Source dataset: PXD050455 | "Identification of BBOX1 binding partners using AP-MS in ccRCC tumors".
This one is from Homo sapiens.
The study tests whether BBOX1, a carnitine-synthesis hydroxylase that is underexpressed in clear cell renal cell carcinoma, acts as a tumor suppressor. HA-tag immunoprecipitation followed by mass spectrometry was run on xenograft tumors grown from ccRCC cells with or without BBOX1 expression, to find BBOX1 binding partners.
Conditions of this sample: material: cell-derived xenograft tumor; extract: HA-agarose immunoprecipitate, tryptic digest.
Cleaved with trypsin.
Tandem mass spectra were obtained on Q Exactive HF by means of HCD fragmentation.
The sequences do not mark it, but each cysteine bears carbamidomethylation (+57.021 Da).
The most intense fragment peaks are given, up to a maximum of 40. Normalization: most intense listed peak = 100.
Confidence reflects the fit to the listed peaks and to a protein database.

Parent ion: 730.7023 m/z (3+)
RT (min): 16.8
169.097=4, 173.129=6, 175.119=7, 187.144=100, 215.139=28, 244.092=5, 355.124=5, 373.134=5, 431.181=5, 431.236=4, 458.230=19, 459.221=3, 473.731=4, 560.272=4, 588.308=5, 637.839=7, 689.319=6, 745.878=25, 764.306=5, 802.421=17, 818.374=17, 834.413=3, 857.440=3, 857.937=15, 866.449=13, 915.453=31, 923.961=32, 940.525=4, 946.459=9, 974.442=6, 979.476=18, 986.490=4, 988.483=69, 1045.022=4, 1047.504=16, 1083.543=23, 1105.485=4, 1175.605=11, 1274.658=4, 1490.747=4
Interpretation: TLEDQLSELKSKEEEQQR (secure, 99%)
Chemical formula: C90H152N26O37
Precursor mass error: +1.8 ppm
Species: Homo sapiens
Precursor neutral mass: 2189.085 Da
Order not shown by the fragments: S7-E8, L9-S11, K12-E13
Peak identities: 175.119 [y1 +R], 431.236 [y3 +QQ], 689.319 [y5 +EE], 946.459 [y7 +KE], 473.731 [y7++], 637.839 [y10++ +LKS], 1490.747 [y12 +SE], 745.878 [y12++], 802.421 [y13++ +L], 866.449 [y14++ +Q], 923.961 [y15++ +D], 988.483 [y16++ +E], 1045.022 [y17++ +L], 215.139 [b2 +TL], 857.440 [y14-H2O++], 857.937 [y14-NH3++], 915.453 [y15-NH3++], 979.476 [y16-H2O++], 187.144 [a2], 244.092 [DQ internal], 355.124 [EDQ-H2O internal], 373.134 [EDQ internal]